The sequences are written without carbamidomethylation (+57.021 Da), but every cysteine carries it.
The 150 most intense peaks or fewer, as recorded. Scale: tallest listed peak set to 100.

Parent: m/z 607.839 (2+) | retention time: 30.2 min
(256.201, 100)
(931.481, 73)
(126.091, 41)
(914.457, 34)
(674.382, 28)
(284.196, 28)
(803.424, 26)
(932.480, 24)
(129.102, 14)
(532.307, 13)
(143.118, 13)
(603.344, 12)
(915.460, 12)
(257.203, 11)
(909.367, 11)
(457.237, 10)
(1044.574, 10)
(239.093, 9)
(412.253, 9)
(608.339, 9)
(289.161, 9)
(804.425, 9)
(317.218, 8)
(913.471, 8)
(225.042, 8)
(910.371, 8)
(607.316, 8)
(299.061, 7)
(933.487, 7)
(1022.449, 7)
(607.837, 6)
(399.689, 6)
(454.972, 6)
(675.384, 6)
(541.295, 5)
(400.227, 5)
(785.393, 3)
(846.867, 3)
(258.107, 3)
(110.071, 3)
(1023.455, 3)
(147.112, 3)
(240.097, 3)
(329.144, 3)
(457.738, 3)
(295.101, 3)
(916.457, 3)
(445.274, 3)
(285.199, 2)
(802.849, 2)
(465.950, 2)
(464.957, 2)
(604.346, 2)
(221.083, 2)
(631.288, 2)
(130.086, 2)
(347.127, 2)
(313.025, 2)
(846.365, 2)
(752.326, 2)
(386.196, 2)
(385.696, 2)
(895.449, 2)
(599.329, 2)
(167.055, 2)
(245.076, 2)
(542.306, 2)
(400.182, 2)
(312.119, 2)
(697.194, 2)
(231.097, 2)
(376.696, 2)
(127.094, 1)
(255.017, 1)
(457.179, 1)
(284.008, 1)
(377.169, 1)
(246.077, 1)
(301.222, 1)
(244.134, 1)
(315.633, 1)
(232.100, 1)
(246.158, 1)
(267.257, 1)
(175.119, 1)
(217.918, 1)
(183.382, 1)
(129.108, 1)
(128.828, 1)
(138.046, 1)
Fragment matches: 126.091 -> immonium K(ac)-NH3, 127.094 -> immonium K(ac)-NH3 iso1, 129.102 -> y1-H2O, 130.086 -> y1-NH3, 143.118 -> a1, 147.112 -> y1, 240.097 -> internal-QE-H2O, 256.201 -> a2, 257.203 -> a2 iso1, 258.107 -> internal-QE, 284.196 -> b2, 285.199 -> b2 iso1, 317.218 -> y3, 329.144 -> internal-QEA, 376.696 -> b7-H2O^2+, 400.182 -> internal-QEAA, 412.253 -> b3, 445.274 -> y4, 457.237 -> y9-H2O^2+, 457.738 -> y9-H2O^2+ iso1, 532.307 -> y5, 541.295 -> b4, 599.329 -> parent-NH3^2+, 603.344 -> y6, 604.346 -> y6 iso1, 607.837 -> parent^2+, 608.339 -> parent^2+ iso1, 674.382 -> y7, 675.384 -> y7 iso1, 803.424 -> y8, 804.425 -> y8 iso1, 913.471 -> y9-H2O, 914.457 -> y9-NH3, 915.460 -> y9-NH3 iso1, 916.457 -> y9-NH3 iso2, 931.481 -> y9, 932.480 -> y9 iso1, 933.487 -> y9 iso2, 1044.574 -> y10
First choice: K(+42.01)IQEAASQGLK (prob. 85%); else (+42.01)-KIQEAASQGLK (prob. 15%)
Formula: C52H91N15O18; Theoretical neutral mass: 1213.6667 Da; Species: Homo sapiens; Order not fixed by the main ion series: G9-L10

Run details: The sample derives from Homo sapiens. Proteins were proteolysed with trypsin. Fragmentation: HCD.